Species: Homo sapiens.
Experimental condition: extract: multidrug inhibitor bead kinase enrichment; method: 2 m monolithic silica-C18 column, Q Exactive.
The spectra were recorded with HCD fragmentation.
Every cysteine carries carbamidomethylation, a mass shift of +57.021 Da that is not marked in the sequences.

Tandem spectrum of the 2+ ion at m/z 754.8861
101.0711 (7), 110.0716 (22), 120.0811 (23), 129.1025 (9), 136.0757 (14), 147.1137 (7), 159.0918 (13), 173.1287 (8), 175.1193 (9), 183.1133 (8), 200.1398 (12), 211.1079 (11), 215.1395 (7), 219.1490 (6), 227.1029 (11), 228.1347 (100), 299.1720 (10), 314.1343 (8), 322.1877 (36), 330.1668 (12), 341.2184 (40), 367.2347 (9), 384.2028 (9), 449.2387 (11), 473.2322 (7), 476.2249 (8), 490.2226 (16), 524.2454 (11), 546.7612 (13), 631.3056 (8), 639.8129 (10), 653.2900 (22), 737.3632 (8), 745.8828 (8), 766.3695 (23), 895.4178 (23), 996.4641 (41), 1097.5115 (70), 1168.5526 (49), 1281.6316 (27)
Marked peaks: 120.0811 (imm. F), 175.1193 (y1), 200.1398 (a2), 211.1079 (b2-NH3), 228.1347 (b2), 299.1720 (int NLA), 322.1877 (y2), 330.1668 (int LES), 341.2184 (b3), 490.2226 (y8-NH3(2+)), 524.2454 (y4), 653.2900 (y5), 745.8828 (prec-H2O(2+)), 766.3695 (y6), 895.4178 (y7), 996.4641 (y8), 1097.5115 (y9), 1168.5526 (y10), 1281.6316 (y11)
Candidate peptides:
1. INLATTELESDFR 99%
Formula: C65H105N17O24; Error: +3.8 ppm; Intensity explained: 73%; Bond coverage: 10 of 12; Protein match: Conserved oligomeric Golgi complex subunit 4 (COG4, Q9H9E3); Organism: Homo sapiens